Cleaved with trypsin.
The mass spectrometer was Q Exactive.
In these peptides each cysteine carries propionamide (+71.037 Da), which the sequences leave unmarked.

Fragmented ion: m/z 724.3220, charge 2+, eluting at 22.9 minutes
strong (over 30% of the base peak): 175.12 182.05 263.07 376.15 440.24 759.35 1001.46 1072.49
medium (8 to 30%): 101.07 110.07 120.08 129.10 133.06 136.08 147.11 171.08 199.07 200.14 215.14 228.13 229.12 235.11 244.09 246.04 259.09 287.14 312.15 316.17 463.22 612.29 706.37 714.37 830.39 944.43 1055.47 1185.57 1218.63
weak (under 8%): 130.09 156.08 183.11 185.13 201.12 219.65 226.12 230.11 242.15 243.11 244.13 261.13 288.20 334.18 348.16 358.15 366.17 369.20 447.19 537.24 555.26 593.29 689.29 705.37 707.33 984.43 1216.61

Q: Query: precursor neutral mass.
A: The neutral mass is 1446.629 Da, from (m/z − 1.00728) × 2.

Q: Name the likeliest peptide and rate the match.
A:
  DM[Oxidation]LAGNAFGDAGHR (99%)

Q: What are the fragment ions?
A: 110.07 imm. H, 120.08 imm. F, 175.12 y1, 185.13 internal LA, 199.07 b2-CH4SO, 242.15 internal LAG, 243.11 internal AGN, 244.09 internal GDA, 261.13 internal M[Oxidation]L, 263.07 b2, 348.16 a3, 369.20 y3, 376.15 b3, 440.24 y4, 447.19 b4, 555.26 y5, 593.29 y12 2+, 612.29 y6, 689.29 b7, 759.35 y7, 830.39 y8, 944.43 y9, 984.43 y10-NH3, 1001.46 y10, 1055.47 y11-NH3, 1072.49 y11, 1185.57 y12

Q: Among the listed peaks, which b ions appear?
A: b2, b3, b4 and b7.

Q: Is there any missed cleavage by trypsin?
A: There are none.

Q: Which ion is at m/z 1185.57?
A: m/z 1185.57 corresponds to y12, i.e. the last 12 residues (LAGNAFGDAGHR), charge 1+.